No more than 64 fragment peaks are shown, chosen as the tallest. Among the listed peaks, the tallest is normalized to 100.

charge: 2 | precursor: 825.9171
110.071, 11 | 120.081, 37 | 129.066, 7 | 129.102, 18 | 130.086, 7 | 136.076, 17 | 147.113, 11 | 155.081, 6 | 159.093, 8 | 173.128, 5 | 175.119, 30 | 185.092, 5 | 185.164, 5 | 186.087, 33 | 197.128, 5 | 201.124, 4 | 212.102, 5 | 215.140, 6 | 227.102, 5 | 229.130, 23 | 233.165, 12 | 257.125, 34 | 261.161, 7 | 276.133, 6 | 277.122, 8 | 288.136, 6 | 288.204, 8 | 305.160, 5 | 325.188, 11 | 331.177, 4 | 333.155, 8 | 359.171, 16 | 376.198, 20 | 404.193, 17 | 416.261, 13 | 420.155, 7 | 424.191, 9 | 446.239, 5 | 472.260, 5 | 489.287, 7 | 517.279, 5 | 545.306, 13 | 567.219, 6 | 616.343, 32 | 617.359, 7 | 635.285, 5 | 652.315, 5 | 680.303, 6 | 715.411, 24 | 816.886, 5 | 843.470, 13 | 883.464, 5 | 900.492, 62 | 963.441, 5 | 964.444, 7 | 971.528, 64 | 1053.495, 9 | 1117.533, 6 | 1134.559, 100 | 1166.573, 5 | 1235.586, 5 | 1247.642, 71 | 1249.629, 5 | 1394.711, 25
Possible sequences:
#1 AGGAFLM(+31.99)AGQVAEQLR | 0.90
Modifications: dioxidation on M7
Chemical formula: C70H115N21O23S
Calculated mass: 1649.8195 Da
Mass error: +0.1 ppm
Matched intensity: 76%
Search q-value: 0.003
From protein: Laminin subunit beta-3 (LAMB3, Q13751)
Position in protein: 825-840
Assignments:
1134.56,y10
1247.64,y11
971.53,y9
900.49,y8
120.08,imm. F
257.13,b4
186.09,b3
616.34,y5
175.12,y1
1394.71,y12
715.41,y6
229.13,a4
376.20,a5
404.19,b5
843.47,y7
545.31,y4
416.26,y3
233.17,internal FL-28
424.19,internal FLM(+31.99)
277.12,internal LM(+31.99)
333.16,internal GGAF
288.20,y2
420.16,internal M(+31.99)AGQ
261.16,internal FL
129.07,b2
276.13,internal GAF
680.30,b7
1117.53,y10-17
1235.59,b13
883.46,y8-17
517.28,b6
652.32,a7

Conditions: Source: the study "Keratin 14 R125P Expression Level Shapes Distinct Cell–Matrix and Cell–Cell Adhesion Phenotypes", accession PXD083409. The biological source of the sample is Homo sapiens. Sample conditions: material: integrin adhesion complexes from keratinocytes; time: 72 h culture; extract: DTBP-crosslinked integrin adhesion complex isolation, in-gel trypsin digestion. Proteins were cut into peptides with trypsin. The mass spectrometer was Q Exactive HF.